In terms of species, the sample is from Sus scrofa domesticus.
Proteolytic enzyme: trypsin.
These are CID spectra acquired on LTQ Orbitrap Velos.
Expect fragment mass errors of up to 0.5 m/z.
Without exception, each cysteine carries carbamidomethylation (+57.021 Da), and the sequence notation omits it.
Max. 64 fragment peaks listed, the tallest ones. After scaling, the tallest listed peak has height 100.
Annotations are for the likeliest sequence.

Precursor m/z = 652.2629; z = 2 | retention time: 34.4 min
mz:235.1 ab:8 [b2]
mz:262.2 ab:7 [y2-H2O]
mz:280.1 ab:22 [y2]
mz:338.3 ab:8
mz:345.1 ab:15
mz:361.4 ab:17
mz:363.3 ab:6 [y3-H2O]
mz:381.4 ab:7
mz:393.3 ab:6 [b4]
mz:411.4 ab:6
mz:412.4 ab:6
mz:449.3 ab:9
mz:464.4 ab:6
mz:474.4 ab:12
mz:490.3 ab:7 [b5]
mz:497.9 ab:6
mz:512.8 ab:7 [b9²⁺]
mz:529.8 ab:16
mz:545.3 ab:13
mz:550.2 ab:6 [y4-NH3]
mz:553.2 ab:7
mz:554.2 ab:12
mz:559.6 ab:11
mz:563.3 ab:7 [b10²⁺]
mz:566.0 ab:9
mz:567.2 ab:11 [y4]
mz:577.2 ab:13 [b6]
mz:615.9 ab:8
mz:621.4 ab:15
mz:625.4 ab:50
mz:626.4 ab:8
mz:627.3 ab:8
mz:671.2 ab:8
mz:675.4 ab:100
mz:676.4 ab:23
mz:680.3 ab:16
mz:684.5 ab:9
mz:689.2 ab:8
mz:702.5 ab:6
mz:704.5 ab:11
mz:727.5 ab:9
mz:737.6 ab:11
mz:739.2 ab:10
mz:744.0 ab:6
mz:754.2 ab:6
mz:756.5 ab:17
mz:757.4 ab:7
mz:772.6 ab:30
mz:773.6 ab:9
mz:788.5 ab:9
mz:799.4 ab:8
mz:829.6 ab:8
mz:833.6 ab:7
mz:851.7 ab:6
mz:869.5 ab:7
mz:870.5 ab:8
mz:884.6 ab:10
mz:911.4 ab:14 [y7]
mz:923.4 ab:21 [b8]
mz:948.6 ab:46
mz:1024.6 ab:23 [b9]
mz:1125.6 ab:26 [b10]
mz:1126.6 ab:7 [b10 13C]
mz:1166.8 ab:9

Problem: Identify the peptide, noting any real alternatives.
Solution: HPSAPSCWTTC (99%)

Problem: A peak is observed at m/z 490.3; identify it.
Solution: The peak at m/z 490.3 is the ion b5, which here means the first 5 residues (HPSAP), charge 1+.

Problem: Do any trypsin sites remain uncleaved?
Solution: It has none.